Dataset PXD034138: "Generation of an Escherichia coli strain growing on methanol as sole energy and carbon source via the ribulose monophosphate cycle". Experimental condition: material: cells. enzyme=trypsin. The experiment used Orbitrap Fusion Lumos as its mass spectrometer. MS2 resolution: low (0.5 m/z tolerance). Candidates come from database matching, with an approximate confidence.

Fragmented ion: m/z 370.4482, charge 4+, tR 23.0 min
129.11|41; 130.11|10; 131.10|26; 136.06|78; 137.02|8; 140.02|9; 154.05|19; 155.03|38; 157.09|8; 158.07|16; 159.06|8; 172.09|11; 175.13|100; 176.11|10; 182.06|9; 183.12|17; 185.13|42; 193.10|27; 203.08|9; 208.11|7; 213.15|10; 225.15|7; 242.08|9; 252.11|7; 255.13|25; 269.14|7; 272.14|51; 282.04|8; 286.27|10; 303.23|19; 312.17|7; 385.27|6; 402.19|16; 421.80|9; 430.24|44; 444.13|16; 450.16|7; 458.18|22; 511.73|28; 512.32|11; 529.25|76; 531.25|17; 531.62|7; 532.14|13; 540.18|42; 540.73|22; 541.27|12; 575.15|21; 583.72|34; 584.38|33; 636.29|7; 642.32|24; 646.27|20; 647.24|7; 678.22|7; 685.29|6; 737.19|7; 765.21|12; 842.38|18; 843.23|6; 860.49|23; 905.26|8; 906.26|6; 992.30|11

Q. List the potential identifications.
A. IQASGYGRDEVKR
Assignment confidence: 99%
Other candidates: none

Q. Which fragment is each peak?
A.
136.06	imm Y
157.09	y1-H2O or b3²⁺
158.07	y1-NH3
175.13	y1
225.15	b2-NH3
242.08	b2
303.23	y2
385.27	y3-NH3
402.19	y3
430.24	y7²⁺
511.73	y8²⁺
531.25	y4
540.18	y9²⁺
583.72	y10²⁺
646.27	y5
647.24	y5 13C